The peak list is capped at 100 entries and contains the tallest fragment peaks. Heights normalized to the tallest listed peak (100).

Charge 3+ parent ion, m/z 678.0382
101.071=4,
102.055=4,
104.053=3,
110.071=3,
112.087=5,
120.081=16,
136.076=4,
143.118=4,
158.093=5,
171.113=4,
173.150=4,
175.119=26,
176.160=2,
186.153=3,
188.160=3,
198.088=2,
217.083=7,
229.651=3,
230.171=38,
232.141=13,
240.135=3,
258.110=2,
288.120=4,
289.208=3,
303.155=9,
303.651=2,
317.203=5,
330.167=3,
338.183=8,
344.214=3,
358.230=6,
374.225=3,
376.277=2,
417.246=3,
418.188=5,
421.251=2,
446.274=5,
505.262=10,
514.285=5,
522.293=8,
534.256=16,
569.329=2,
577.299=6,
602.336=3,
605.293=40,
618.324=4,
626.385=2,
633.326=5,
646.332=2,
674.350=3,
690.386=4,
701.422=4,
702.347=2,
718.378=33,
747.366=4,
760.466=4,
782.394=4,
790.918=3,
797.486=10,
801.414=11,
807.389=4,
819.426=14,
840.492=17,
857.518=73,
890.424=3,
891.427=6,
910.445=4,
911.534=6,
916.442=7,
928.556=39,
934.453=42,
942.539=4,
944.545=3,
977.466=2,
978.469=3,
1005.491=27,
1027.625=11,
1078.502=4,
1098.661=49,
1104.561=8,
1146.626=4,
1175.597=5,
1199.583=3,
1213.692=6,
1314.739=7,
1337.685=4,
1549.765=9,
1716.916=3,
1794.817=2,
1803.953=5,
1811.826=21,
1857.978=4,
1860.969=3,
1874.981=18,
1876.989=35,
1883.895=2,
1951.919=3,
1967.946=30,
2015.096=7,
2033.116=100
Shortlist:
#1 [+229.1629]-SGC[+57.0215]ALTDAVAPGNK[+229.1629]GR - 99%
Modified residues: a TMT 6/10/11-plex tag on the N-terminus, carbamidomethylation on C3 and a TMT 6/10/11-plex tag on K14 | Monoisotopic mass: 2031.0937 Da | Error: -0.5 ppm | Share of listed intensity explained: 54% | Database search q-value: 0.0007 | Protein: Ribosome quality control complex subunit TCF25 (TCF25, Q9BQ70) | Species: Homo sapiens | Measured neutral mass: 2031.093 Da | Stretches of unproven order: G12-K14
Assignments: y1 at 175.119, y2 at 232.141, y5 at 760.466, y6 at 857.518, y7 at 928.556, y8 at 1027.625, y9 at 1098.661, y10 at 1213.692, y11 at 1314.739, b1 at 317.203, b2 at 374.225, b3 at 534.256, b4 at 605.293, b5 at 718.378, b6 at 819.426, b7 at 934.453, b8 at 1005.491, b9 at 1104.561, b10 at 1175.597, y1-17 at 158.093, y6-17 at 840.492, y7-17 at 911.534, b6-18 at 801.414, b7-18 at 916.442, a1 at 289.208, a4 at 577.299, a5 at 690.386, internal-AV-28 at 143.118, internal-AV at 171.113, internal-TD at 217.083, internal-TDA at 288.120, internal-LTD at 330.167, internal-PGNK[+229.1629] at 626.385, imm R-17 at 112.087, intact tag at 230.171

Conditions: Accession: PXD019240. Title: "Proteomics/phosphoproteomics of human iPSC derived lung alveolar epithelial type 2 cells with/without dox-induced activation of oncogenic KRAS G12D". The specimen is from Homo sapiens. Sample conditions: strain: iPSC line with NKX2-1 GFP and SFTPC tdTomato reporters; material: iPSC-derived alveolar epithelial type 2 cells; genotype: doxycycline-inducible KRAS G12D in AAVS1; extract: whole proteome; tmt mix: doxycycline vs vehicle. The protein sample was treated with trypsin for digestion. Spectrometer: Q Exactive HF-X. Processing: isotope clusters collapsed and converted to charge 1; other peaks left as measured.